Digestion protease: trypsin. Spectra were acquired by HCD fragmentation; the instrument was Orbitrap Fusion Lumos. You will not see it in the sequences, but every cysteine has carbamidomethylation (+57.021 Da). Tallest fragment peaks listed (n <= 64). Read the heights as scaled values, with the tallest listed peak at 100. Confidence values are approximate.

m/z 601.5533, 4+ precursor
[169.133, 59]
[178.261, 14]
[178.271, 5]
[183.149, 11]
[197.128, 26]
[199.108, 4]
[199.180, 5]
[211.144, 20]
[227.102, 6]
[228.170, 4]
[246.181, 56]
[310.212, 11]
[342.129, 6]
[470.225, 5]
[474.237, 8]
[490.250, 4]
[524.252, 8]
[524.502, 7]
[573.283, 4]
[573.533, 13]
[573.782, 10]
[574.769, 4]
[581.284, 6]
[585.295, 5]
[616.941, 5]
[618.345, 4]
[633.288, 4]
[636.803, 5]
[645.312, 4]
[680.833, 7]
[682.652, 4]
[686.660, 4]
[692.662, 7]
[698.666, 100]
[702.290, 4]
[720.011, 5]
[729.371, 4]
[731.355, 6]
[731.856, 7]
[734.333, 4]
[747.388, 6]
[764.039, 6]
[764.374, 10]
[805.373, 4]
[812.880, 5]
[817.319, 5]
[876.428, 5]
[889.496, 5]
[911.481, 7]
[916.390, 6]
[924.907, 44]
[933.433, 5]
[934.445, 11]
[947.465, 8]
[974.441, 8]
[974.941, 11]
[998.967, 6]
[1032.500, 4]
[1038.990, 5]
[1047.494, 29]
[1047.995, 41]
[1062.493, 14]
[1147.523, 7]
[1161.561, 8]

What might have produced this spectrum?
IPVPEDKYTAQVDAEEKEDVK - almost certain

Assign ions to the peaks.
- y2 +VK, 246.18
- y4 +ED, 490.25
- y5 +K, 618.35
- y6 +E, 747.39
- y7 +E, 876.43
- y8 +A, 947.47
- y8++, 474.24
- y9 +D, 1062.49
- y10 +V, 1161.56
- y10++, 581.28
- y11++ +Q, 645.31
- y12++ +A, 680.83
- y13++ +T, 731.36
- y14++ +Y, 812.88
- y16++ +DK, 934.45
- y17++ +E, 998.97
- y18++ +P, 1047.49
- y18+++, 698.67
- y18++++, 524.25
- y20+++ +PV, 764.04
- y20++++, 573.28
- b2 +IP, 211.14
- b3 +V, 310.21
- b19+++, 720.01
- y2-H2O, 228.17
- y6-H2O, 729.37
- y11-NH3++, 636.80
- y18-NH3++, 1038.99
- a2, 183.15
- int. PV-CO, 169.13
- int. PV, 197.13
- int. PE-CO, 199.11
- int. PE, 227.10
- int. PED, 342.13
- int. PEDK, 470.23
- int. PEDKY, 633.29
- int. PEDKYT, 734.33
- y18++++ isotope, 524.50
- y13++ isotope, 731.86
- y20+++ isotope, 764.37
- y18++ isotope, 1048.00